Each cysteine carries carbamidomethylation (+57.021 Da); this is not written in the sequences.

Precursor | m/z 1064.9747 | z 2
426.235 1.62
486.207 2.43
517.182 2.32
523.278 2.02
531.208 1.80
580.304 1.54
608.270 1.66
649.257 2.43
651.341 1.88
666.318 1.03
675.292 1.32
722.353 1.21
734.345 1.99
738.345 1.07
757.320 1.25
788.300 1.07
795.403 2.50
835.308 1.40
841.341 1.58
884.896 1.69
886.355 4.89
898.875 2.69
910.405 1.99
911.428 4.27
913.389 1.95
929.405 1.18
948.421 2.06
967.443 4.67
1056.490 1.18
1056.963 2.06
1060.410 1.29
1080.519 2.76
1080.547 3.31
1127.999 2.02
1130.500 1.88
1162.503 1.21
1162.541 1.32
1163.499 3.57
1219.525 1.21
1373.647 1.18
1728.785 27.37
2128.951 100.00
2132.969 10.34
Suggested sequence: VDGEPCVEYLGN(+0.98)GSAGNYVK (secure, 98%)
Molecular formula: C91H137N23O34S | Theoretical neutral mass: 2127.9419 Da | Mass error: -3.3 ppm | Matched intensity: 26% | Cleavages seen: 11 of 19
Ions assigned: y16+ at 1728.785, b8+ at 886.355, y10+ at 967.443, y11+ at 1080.519, y8+ at 795.403, internal PCVEY at 649.257, y4+ at 523.278, y9+ at 910.405, y6+ at 651.341, y5+ at 580.304, b7+ at 757.320, b10+ at 1162.503, b11+ at 1219.525, y17++ at 929.405

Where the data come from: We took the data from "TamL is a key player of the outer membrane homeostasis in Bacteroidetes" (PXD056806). Source organism: Flavobacterium johnsoniae. Experimental condition: medium: CYE medium. The protease used was trypsin. Acquisition instrument: timsTOF Pro.